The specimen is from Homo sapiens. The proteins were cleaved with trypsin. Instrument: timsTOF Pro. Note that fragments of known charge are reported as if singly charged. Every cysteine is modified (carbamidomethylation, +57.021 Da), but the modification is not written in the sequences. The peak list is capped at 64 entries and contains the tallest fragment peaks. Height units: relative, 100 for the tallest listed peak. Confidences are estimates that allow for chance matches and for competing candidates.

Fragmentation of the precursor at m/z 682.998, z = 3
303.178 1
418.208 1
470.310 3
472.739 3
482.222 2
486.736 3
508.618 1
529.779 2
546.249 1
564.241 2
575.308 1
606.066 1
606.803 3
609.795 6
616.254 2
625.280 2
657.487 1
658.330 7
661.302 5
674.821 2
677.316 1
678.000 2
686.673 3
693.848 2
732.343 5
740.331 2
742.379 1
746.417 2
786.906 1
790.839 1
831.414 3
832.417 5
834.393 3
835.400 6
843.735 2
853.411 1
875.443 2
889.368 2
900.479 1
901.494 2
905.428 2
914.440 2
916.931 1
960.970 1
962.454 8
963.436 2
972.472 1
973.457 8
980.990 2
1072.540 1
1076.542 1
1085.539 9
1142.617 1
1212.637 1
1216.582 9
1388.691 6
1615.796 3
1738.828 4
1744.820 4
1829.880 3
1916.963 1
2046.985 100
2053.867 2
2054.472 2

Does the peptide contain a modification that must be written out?
No, none to report.

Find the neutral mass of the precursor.
M = (m/z − 1.00728) × 3 = 2045.972 Da.

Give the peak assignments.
{"303.178": "y2+", "418.208": "y3+", "661.302": "y5+", "732.343": "y6+", "831.414": "y7+", "962.454": "y8+", "606.803": "y10++", "742.379": "y13++", "564.241": "b4+", "835.400": "b7+", "486.736": "b8++", "1085.539": "b9+", "1216.582": "b10+", "658.330": "b11++", "693.848": "b12++", "1744.820": "b15+", "2046.985": "prec+"}

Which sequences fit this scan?
YREDLSAHLMVAGWDQR, confident, 99%